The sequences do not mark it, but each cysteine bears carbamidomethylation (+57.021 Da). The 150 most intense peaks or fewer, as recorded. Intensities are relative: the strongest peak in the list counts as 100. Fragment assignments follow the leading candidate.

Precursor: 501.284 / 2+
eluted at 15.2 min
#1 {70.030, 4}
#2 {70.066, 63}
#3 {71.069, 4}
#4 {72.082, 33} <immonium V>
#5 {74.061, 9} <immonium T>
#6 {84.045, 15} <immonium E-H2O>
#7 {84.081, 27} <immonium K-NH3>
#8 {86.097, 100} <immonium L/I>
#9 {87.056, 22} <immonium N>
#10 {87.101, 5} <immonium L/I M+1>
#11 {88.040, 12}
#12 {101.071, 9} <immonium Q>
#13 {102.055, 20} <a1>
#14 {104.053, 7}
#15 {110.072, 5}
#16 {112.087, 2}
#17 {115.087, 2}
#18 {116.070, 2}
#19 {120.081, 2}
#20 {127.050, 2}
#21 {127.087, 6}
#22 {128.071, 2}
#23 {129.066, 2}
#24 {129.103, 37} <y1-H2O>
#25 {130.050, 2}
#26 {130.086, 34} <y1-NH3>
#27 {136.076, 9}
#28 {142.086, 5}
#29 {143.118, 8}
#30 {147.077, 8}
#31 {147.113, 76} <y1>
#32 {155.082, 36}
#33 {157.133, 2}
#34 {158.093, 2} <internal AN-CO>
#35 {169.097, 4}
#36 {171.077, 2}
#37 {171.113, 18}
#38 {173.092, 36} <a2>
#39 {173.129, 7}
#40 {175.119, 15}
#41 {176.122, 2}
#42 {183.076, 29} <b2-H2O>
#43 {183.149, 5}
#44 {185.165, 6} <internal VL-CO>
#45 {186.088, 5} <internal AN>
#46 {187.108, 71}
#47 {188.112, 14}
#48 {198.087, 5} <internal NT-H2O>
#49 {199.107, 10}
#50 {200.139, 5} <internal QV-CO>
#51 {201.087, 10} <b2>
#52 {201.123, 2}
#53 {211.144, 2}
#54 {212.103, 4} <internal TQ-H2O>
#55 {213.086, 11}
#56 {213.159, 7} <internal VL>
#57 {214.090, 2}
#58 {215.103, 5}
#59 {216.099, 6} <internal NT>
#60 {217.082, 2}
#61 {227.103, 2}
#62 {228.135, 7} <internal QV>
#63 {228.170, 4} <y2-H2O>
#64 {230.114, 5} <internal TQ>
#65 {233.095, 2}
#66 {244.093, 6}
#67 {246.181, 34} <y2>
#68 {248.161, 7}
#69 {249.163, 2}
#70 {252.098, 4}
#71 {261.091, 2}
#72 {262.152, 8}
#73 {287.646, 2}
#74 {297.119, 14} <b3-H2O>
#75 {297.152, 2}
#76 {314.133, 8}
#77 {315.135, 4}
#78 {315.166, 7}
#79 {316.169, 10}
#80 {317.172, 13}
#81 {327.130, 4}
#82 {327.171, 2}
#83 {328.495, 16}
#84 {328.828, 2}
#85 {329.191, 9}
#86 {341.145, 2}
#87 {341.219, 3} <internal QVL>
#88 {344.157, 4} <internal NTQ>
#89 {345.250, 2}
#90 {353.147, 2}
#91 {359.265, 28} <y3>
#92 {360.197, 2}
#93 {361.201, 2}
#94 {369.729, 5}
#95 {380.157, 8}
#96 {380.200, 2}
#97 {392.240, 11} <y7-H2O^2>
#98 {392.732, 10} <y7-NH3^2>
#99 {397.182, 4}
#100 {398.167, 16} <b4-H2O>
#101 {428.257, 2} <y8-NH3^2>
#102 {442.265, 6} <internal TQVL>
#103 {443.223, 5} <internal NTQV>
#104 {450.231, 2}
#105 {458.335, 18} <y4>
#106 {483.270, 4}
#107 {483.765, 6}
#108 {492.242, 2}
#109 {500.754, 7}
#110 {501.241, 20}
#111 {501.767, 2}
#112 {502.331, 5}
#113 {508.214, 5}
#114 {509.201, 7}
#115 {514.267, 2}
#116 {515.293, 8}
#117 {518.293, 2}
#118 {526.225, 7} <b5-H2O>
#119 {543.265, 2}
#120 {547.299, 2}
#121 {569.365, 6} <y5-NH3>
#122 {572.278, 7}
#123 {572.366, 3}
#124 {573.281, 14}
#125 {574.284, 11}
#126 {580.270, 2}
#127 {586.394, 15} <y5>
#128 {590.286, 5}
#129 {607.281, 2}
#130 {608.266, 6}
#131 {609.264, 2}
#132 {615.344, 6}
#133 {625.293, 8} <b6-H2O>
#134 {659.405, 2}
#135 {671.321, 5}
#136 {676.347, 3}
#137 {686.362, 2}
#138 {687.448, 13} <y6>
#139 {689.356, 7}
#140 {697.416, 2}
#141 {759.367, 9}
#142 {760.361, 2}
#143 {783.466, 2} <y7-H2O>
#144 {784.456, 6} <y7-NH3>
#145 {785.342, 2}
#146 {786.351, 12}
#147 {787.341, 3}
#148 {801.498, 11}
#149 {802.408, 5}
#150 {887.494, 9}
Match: EANTQVLVK [0.99]
PTMs: none
Chemical formula: C43H76N12O15
Bonds covered: 7 of 8
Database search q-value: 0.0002
Protein match: Type IV pilus secretin PilQ (pilQ, Q1D0B4)
Organism: Myxococcus xanthus

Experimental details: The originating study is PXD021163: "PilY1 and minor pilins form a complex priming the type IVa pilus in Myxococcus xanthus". The analysed material came from Myxococcus xanthus DK 1622. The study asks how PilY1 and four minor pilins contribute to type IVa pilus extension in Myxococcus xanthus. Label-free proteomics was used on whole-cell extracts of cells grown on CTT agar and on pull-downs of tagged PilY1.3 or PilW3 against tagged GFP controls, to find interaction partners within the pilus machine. Conditions of this sample: strain: DK1622 derivative. The peptides result from digestion with trypsin. For these measurements the instrument was Q Exactive.